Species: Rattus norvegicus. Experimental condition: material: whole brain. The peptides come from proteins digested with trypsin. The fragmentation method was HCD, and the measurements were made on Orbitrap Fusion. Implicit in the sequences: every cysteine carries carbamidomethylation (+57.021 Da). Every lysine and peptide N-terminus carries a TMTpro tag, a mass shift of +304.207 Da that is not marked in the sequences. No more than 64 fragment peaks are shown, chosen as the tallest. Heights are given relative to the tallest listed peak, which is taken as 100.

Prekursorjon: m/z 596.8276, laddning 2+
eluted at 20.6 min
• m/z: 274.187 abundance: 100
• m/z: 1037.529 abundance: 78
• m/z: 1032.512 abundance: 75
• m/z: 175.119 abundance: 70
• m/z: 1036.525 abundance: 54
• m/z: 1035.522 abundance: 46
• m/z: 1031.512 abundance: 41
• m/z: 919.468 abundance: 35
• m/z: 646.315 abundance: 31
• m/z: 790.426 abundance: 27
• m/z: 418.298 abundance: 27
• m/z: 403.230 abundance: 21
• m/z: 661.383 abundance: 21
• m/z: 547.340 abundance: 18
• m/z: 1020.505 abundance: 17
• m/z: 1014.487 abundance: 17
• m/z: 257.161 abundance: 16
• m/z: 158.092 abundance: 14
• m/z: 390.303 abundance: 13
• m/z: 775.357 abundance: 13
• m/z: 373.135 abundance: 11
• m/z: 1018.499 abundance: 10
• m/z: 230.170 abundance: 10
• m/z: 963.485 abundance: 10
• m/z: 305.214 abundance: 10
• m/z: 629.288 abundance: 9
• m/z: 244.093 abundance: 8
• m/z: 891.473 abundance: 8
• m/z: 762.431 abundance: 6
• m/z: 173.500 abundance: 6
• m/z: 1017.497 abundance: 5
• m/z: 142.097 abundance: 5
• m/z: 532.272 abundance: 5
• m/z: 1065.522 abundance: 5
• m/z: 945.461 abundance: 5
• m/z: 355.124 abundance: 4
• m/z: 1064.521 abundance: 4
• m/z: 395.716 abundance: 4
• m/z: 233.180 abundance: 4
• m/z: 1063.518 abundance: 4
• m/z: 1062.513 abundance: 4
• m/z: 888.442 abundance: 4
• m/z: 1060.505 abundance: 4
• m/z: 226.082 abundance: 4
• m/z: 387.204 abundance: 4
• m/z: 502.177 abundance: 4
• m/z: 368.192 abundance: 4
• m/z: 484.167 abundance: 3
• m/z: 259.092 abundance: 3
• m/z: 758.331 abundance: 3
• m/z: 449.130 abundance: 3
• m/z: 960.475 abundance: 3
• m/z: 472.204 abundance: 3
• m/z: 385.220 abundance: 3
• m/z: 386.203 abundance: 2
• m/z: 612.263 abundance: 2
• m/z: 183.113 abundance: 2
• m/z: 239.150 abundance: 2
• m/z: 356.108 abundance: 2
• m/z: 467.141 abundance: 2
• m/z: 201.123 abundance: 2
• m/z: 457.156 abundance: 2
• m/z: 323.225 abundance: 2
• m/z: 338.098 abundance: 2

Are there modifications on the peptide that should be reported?
No, nothing to report.

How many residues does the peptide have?
7 residues.

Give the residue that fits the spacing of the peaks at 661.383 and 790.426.
The spacing comes out at 129.043. That corresponds to glutamate (E), residue mass 129.043.

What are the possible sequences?
  IENEEVR (99%)

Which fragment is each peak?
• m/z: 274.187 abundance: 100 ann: y2
• m/z: 1037.529 abundance: 78 ann: unassigned
• m/z: 1032.512 abundance: 75 ann: unassigned
• m/z: 175.119 abundance: 70 ann: y1
• m/z: 1036.525 abundance: 54 ann: unassigned
• m/z: 1035.522 abundance: 46 ann: unassigned
• m/z: 1031.512 abundance: 41 ann: unassigned
• m/z: 919.468 abundance: 35 ann: b5
• m/z: 646.315 abundance: 31 ann: y5
• m/z: 790.426 abundance: 27 ann: b4
• m/z: 418.298 abundance: 27 ann: b1
• m/z: 403.230 abundance: 21 ann: y3
• m/z: 661.383 abundance: 21 ann: b3
• m/z: 547.340 abundance: 18 ann: b2
• m/z: 1020.505 abundance: 17 ann: unassigned
• m/z: 1014.487 abundance: 17 ann: unassigned
• m/z: 257.161 abundance: 16 ann: y2-NH3
• m/z: 158.092 abundance: 14 ann: y1-NH3
• m/z: 390.303 abundance: 13 ann: a1
• m/z: 775.357 abundance: 13 ann: y6
• m/z: 373.135 abundance: 11 ann: internal ENE
• m/z: 1018.499 abundance: 10 ann: unassigned
• m/z: 230.170 abundance: 10 ann: unassigned
• m/z: 963.485 abundance: 10 ann: unassigned
• m/z: 305.214 abundance: 10 ann: cleaved tag
• m/z: 629.288 abundance: 9 ann: y5-NH3
• m/z: 244.093 abundance: 8 ann: internal EN
• m/z: 891.473 abundance: 8 ann: a5
• m/z: 762.431 abundance: 6 ann: a4
• m/z: 173.500 abundance: 6 ann: unassigned
• m/z: 1017.497 abundance: 5 ann: unassigned
• m/z: 142.097 abundance: 5 ann: unassigned
• m/z: 532.272 abundance: 5 ann: y4
• m/z: 1065.522 abundance: 5 ann: unassigned
• m/z: 945.461 abundance: 5 ann: unassigned
• m/z: 355.124 abundance: 4 ann: internal ENE-H2O
• m/z: 1064.521 abundance: 4 ann: unassigned
• m/z: 395.716 abundance: 4 ann: unassigned
• m/z: 233.180 abundance: 4 ann: unassigned
• m/z: 1063.518 abundance: 4 ann: unassigned
• m/z: 1062.513 abundance: 4 ann: unassigned
• m/z: 888.442 abundance: 4 ann: unassigned
• m/z: 1060.505 abundance: 4 ann: unassigned
• m/z: 226.082 abundance: 4 ann: internal EN-H2O
• m/z: 387.204 abundance: 4 ann: unassigned
• m/z: 502.177 abundance: 4 ann: internal ENEE
• m/z: 368.192 abundance: 4 ann: unassigned
• m/z: 484.167 abundance: 3 ann: unassigned
• m/z: 259.092 abundance: 3 ann: internal EE
• m/z: 758.331 abundance: 3 ann: y6-NH3
• m/z: 449.130 abundance: 3 ann: unassigned
• m/z: 960.475 abundance: 3 ann: unassigned
• m/z: 472.204 abundance: 3 ann: internal NEEV
• m/z: 385.220 abundance: 3 ann: y3-H2O
• m/z: 386.203 abundance: 2 ann: y3-NH3
• m/z: 612.263 abundance: 2 ann: unassigned
• m/z: 183.113 abundance: 2 ann: unassigned
• m/z: 239.150 abundance: 2 ann: unassigned
• m/z: 356.108 abundance: 2 ann: unassigned
• m/z: 467.141 abundance: 2 ann: unassigned
• m/z: 201.123 abundance: 2 ann: unassigned
• m/z: 457.156 abundance: 2 ann: unassigned
• m/z: 323.225 abundance: 2 ann: unassigned
• m/z: 338.098 abundance: 2 ann: unassigned

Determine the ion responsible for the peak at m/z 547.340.
m/z 547.340 corresponds to b2, i.e. the first 2 residues (IE), charge 1+.

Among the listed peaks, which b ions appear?
b1, b2, b3, b4 and b5.